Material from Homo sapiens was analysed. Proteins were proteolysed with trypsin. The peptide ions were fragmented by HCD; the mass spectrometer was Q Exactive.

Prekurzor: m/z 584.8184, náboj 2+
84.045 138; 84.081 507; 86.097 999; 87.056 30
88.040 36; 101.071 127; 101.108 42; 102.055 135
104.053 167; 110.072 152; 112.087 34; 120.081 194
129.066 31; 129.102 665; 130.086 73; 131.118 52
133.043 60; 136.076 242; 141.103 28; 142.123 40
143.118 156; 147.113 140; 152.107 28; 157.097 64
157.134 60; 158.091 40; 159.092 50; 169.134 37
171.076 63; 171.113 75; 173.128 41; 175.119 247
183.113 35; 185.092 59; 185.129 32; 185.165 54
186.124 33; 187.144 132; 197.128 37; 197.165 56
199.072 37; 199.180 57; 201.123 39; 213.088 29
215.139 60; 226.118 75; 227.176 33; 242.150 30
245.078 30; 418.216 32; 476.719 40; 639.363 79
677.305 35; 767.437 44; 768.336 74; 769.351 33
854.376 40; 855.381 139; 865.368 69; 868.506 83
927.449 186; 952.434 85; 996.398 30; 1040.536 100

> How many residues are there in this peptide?
9 residues.

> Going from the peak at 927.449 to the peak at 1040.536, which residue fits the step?
The spacing comes out at 113.087. That corresponds to leucine or isoleucine (L/I), residue mass 113.084.

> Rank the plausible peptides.
KLC[+57.0215]QGLFFR, secure

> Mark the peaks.
175.119 y1, 639.363 y5, 927.449 y7, 1040.536 y8, 158.091 y1-NH3, 101.108 a1, 84.045 imm Q-NH3, 84.081 imm K-NH3, 86.097 imm L/I, 101.071 imm Q, 112.087 imm R-NH3, 120.081 imm F, 133.043 imm C(cam)

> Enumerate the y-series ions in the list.
y1, y5, y7 and y8.

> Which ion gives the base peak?
The signal at m/z 86.097 is annotated imm L/I: the immonium ion of leucine or isoleucine.

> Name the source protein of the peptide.
Hypoxia up-regulated protein 1 (HYOU1, Q9Y4L1), residues 803 to 811.